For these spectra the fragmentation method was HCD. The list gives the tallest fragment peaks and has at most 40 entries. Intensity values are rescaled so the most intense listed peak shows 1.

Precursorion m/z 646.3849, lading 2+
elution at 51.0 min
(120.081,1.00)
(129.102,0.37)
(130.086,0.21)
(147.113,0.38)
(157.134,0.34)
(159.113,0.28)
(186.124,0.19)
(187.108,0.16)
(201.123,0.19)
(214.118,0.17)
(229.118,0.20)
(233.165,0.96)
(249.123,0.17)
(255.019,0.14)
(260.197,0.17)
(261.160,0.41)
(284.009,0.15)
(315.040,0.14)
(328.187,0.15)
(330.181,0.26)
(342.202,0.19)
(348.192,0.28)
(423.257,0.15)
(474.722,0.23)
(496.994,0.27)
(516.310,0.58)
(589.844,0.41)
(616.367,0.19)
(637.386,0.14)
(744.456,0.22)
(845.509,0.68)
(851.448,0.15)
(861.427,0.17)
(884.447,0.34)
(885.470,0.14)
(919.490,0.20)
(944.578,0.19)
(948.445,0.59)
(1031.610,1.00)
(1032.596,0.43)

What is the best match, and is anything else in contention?
1. LFSVTKQDLLK (99%)

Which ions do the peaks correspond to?
147.113: y1, 260.197: y2, 616.367: y5, 744.456: y6, 845.509: y7, 423.257: y7++, 944.578: y8, 1031.610: y9, 516.310: y9++, 589.844: y10++, 261.160: b2, 348.192: b3, 919.490: b8, 129.102: y1-H2O, 130.086: y1-NH3, 330.181: b3-H2O, 233.165: a2, 159.113: internal SV-CO, 187.108: internal SV, 201.123: internal VT, 229.118: internal DL, 342.202: internal DLL, 120.081: Imm-F

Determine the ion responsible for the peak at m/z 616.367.
m/z 616.367 corresponds to y5, i.e. the last 5 residues (QDLLK), charge 1+.